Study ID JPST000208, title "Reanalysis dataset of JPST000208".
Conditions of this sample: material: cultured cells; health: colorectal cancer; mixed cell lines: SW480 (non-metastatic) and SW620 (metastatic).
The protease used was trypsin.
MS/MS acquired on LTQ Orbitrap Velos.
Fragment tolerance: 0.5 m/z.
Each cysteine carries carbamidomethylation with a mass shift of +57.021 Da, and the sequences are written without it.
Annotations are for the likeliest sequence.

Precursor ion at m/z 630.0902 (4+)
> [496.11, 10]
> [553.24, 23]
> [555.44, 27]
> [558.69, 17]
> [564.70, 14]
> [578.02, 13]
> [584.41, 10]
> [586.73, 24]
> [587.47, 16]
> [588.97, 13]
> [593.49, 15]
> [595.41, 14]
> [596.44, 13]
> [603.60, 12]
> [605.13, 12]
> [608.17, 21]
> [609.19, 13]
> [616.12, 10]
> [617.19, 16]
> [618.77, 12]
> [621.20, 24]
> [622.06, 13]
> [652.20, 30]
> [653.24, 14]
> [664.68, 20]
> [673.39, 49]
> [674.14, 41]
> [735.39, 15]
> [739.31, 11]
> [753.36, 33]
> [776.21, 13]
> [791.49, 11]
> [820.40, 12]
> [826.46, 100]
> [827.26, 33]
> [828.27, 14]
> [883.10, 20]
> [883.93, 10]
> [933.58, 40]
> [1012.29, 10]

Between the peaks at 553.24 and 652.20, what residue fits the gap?
Delta = 98.96; match: valine (V) (residue mass 99.07).

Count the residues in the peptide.
21 amino acid residues.

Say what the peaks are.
{"739.31": "y6", "1012.29": "y8 +WS", "776.21": "y12++", "883.10": "y14++ +LT", "933.58": "y15++ +T", "496.11": "b4", "553.24": "b5 +G", "652.20": "b6 +V", "605.13": "b11++", "673.39": "b12++ +H", "735.39": "b7-H2O", "753.36": "b7 or b13++", "826.46": "y7 or y13++", "653.24": "b6 13C"}

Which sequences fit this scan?
RPELGVTLTKLHCWSLTQYSK
Match probability: 0.99

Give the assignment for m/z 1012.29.
The ion y8 gives the peak at m/z 1012.29; it corresponds to the last 8 residues (WSLTQYSK), charge 1+.